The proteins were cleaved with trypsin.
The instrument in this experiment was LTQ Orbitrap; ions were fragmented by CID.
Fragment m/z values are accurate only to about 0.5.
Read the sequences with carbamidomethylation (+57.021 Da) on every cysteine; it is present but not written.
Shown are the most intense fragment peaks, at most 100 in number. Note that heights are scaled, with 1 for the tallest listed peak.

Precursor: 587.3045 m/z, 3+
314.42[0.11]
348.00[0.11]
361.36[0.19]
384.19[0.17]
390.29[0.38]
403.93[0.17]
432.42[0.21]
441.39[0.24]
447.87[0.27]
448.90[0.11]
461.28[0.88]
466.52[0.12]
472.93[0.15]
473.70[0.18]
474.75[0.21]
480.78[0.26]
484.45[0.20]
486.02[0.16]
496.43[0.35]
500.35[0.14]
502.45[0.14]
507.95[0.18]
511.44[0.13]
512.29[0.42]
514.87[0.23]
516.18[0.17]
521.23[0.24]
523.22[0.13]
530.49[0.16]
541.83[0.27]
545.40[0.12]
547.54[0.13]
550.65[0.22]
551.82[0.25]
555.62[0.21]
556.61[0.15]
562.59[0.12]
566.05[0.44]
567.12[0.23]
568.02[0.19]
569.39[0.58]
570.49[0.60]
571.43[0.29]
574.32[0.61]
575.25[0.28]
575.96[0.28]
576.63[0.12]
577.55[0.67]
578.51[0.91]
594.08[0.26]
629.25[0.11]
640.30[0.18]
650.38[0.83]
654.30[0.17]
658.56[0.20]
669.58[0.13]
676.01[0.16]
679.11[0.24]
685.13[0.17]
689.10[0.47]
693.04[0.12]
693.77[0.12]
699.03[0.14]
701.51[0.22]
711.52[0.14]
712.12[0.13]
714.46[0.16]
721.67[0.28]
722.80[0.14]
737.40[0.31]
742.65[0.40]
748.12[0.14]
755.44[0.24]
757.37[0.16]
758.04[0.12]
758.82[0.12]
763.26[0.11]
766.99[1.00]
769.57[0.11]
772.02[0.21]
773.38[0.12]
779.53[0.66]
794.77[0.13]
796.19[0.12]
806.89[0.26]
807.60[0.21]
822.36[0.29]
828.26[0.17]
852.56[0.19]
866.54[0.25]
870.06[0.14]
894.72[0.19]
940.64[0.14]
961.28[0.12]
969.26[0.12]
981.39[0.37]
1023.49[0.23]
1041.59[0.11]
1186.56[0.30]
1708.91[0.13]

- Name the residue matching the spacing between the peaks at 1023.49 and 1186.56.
  The match is tyrosine (Y): gap 163.07, residue mass 163.06.

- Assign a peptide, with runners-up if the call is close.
  NLRPQGLDEYIGQEK, 0.99

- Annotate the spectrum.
  384.19: b3+ | 390.29: b7++ | 447.87: b8++ | 461.28: y4+ | 512.29: b9++ | 574.32: y5+ | 575.25: y5+ isotope | 576.63: y10++ | 594.08: b10++ | 640.30: y11++ | 650.38: b11++ | 679.11: b12++ | 689.10: y12++ | 737.40: y6+ | 742.65: b13++ | 766.99: y13++ | 779.53: b7+ | 807.60: b14++ | 866.54: y7+ or a8+ | 981.39: y8+ | 1023.49: b9+ | 1186.56: b10+

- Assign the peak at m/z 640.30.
  Ion y11++ is the peak at m/z 640.30: the last 11 residues (QGLDEYIGQEK), charge 2+.

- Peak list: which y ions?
  y4, y5, y6, y8, y10, y11, y12 and y13.

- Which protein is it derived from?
  Holliday junction branch migration complex subunit RuvB (ruvB, A0A1F2PIU0, Acetobacterium wieringae), residues 20 to 34.